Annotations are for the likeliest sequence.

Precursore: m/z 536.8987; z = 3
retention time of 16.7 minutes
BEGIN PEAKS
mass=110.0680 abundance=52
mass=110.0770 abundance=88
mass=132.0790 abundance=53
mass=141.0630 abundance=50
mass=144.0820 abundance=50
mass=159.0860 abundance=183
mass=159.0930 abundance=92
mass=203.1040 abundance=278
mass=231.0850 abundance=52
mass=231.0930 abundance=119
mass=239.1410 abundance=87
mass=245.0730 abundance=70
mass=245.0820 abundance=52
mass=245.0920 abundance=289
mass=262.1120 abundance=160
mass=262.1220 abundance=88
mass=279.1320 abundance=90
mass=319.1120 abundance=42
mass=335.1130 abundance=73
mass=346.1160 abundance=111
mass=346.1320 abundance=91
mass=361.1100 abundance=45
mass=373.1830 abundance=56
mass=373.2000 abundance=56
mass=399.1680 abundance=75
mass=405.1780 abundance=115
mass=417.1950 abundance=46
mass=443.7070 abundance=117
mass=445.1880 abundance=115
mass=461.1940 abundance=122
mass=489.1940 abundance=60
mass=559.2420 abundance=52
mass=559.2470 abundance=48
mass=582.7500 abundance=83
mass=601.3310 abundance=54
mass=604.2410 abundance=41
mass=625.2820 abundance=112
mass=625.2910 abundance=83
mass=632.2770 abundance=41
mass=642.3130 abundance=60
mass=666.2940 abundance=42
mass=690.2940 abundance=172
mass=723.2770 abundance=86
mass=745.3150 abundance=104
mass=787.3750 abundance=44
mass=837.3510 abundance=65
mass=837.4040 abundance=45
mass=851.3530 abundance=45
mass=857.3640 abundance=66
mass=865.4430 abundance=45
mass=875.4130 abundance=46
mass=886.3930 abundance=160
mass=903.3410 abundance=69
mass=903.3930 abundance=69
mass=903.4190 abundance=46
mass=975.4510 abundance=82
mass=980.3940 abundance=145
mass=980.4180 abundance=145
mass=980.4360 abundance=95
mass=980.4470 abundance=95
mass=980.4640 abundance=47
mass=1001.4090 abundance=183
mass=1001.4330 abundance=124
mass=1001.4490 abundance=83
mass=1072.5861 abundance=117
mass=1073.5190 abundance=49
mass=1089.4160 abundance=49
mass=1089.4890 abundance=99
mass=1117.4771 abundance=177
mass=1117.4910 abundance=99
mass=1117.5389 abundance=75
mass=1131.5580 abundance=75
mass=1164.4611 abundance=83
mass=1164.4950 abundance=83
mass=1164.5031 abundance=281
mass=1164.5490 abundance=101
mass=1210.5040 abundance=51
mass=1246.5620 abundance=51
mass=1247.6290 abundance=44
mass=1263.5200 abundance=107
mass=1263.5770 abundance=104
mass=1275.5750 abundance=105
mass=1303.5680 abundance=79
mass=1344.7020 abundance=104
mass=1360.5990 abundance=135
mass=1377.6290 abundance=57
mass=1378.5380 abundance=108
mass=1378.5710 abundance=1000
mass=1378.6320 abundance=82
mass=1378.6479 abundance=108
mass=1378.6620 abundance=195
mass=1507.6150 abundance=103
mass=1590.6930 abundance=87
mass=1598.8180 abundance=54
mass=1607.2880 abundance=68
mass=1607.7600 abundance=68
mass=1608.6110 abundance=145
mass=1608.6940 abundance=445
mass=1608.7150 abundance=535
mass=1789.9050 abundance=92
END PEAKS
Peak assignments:
262.1220	y2
399.1680	y3
886.3930	y7
443.7070	y7++
1001.4330	y8
1164.4950	y9
582.7500	y9++
1263.5770	y10
632.2770	y10++
1378.5710	y11
1507.6150	y12
231.0930	b2
346.1320	b3
445.1880	b4
723.2770	b6
1210.5040	b10
1246.5620	y10-NH3
1360.5990	y11-H2O
745.3150	y12-H2O++
203.1040	a2
417.1950	a4
159.0930	imm. W
First choice: TEDVYDCRVEHWG
Est. probability: 0.99
Competing matches: nothing close
Mods: none; Molecular formula: C69H97N19O24S; Explained intensity: 29%; Bond coverage: 8 of 12; Source protein: HLA class II histocompatibility antigen, DR alpha chain (HLA-DRA, P01903); Position in protein: 182-194; Organism: Homo sapiens; Measured neutral mass: 1607.674 Da

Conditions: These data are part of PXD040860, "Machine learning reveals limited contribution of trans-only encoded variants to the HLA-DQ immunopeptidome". Sample organism: Homo sapiens. Experimental condition: run type: fraction series; strain: IHW09031; material: HLA-homozygous B lymphoblastoid cells; medium: RPMI with 15% fetal bovine serum and sodium pyruvate; extract: HLA-DQ-bound peptides (SPVL3 antibody affinity eluate); fraction: RP-HPLC fraction 20. Enzyme: none (no digestion step). MS instrument: TripleTOF 5600.